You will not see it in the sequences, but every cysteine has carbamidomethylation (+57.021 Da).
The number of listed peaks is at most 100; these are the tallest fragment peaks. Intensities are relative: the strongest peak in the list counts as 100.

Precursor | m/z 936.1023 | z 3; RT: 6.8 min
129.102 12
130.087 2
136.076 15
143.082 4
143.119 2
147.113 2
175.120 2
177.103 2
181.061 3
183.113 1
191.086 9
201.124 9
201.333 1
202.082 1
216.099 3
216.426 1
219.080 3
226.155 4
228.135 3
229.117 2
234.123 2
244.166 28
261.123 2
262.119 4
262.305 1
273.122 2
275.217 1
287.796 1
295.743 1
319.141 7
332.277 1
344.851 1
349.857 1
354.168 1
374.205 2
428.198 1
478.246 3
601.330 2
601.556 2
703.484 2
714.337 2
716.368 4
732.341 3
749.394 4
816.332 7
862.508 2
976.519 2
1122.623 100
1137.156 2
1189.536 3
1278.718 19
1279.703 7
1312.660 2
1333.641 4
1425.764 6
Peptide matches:
1) DLNDDKDPYLHFYETFLSAYDPK (90%)
Modified residues: none
Calculated monoisotopic mass: 2805.2810 Da
Mass error: +1.5 ppm
Matched intensity: 30%
Bonds covered: 6 of 22
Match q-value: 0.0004
Order taken from the database: D1-L2, N3-D7, P8-L10, H11-F12, Y13-D21
Assignments: y2 244.166, Y immonium 136.076, y1-H2O 129.102, a2 201.124, b7 816.332, y11 1333.641, y2-H2O 226.155, b10 1189.536, y12-NH3^2 732.341, y1 147.113, y1-NH3 130.087, int PYL 374.205, b2 229.117

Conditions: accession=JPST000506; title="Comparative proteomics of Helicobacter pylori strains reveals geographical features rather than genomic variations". Conditions of this sample: organism: Helicobacter pylori. Enzyme used for proteolysis: trypsin.